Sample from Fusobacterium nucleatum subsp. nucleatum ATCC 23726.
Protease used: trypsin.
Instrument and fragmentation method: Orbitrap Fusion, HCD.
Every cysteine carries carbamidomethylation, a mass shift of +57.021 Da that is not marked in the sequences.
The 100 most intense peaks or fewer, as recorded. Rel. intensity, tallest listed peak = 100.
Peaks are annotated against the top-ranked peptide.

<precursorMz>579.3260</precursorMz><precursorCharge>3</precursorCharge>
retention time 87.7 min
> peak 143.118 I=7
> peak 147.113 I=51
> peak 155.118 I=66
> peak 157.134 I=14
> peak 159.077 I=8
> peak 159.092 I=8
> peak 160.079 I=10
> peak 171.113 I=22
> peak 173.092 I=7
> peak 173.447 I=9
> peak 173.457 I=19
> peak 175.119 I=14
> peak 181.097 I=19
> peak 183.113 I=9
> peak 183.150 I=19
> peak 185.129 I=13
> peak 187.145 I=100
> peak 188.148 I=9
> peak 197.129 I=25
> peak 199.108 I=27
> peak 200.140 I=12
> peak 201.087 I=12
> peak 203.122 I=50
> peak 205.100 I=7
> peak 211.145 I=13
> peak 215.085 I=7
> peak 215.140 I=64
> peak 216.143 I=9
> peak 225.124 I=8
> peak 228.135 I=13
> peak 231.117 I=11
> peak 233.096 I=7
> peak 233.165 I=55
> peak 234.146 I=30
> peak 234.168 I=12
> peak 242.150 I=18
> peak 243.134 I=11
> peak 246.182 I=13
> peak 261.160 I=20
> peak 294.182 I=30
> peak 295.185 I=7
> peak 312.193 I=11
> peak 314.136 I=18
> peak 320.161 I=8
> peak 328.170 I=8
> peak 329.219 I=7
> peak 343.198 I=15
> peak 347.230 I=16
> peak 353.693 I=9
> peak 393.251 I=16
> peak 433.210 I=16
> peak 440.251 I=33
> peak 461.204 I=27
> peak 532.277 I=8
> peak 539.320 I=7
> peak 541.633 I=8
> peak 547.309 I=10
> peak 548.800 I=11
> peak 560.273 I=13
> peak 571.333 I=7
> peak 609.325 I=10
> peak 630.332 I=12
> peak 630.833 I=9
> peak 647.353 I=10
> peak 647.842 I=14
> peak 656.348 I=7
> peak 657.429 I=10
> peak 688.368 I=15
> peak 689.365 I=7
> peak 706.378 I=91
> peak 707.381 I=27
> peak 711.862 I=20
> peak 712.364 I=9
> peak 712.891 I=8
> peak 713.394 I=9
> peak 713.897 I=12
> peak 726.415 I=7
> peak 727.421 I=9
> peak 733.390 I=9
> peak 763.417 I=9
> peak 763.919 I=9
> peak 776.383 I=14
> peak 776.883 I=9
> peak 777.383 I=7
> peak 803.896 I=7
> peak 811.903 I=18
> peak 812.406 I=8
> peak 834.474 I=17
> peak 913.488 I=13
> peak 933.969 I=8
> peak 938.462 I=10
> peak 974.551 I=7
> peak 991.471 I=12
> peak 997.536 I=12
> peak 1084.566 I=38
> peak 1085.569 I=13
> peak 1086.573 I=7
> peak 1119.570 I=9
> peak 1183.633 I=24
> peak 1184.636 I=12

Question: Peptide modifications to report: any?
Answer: Negative.

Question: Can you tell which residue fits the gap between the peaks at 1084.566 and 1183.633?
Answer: Peak-to-peak difference 99.067; matches valine (V), residue mass 99.068.

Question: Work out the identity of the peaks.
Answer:
  147.11 y1 +K
  246.18 y2 +V
  393.25 y3 +F
  197.13 y3++
  609.33 y5 +TD
  706.38 y6 +P
  353.69 y6++
  834.47 y7 +K
  997.54 y8 +Y
  1084.57 y9 +S
  1183.63 y10 +V
  656.35 y11++ +Q
  712.89 y12++ +L
  763.42 y13++ +T
  541.63 y14+++ +P
  211.15 b2 +LP
  312.19 b3 +T
  688.37 y6-H2O
  647.35 y11-H2O++
  647.84 y11-NH3++
  294.18 b3-H2O
  183.15 a2
  314.14 int PTD
  343.20 int TLQ
  440.25 int PTLQ
  461.20 int PTDF
  539.32 int PTLQV
  560.27 int PTDFV
  295.19 b3-H2O isotope
  707.38 y6 isotope
  713.39 y12++ isotope
  713.90 y12++ 2nd isotope
  763.92 y13++ isotope
  1085.57 y9 isotope
  1086.57 y9 2nd isotope
  1184.64 y10 isotope

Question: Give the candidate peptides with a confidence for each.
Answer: LPTLQVSYKPTDFVK
Posterior probability: 0.99